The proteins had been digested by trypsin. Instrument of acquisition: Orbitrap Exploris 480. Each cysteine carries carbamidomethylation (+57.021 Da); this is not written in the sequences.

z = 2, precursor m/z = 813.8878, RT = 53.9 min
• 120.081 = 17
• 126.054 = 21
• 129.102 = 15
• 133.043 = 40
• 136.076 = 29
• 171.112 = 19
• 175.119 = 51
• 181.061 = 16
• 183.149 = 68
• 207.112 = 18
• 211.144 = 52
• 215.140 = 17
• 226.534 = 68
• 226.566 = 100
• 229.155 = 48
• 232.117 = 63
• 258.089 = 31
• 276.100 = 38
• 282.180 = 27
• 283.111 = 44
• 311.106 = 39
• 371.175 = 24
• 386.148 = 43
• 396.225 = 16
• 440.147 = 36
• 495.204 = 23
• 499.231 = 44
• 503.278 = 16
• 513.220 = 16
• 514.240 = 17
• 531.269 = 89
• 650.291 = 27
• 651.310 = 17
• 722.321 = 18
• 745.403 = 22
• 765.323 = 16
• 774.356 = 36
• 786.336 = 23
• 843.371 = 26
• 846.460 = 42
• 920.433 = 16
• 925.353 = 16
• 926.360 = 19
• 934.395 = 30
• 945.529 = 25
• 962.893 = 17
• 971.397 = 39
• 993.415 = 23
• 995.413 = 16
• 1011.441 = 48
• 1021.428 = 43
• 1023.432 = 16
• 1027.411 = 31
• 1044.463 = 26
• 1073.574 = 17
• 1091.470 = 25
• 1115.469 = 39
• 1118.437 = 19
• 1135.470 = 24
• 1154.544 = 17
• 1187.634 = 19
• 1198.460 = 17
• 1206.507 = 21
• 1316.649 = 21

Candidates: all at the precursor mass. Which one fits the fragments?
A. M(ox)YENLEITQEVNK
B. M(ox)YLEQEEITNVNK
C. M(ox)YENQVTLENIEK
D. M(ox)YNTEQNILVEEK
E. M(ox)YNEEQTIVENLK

Answer C: M(ox)YENQVTLENIEK. b and y ions matched in the spectrum: 5 for A, 2 for B, 9 for C, 2 for D and 4 for E.

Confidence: very high, 99%
Peak labels: a2 = 283.111, y7 = 846.460, b2 = 311.106, b3 = 440.147, imm Y = 136.076, y8 = 945.529, y6 = 745.403, y11 = 1316.649, y10 = 1187.634, y9 = 1073.574, y4 = 503.278, y1-H2O = 129.102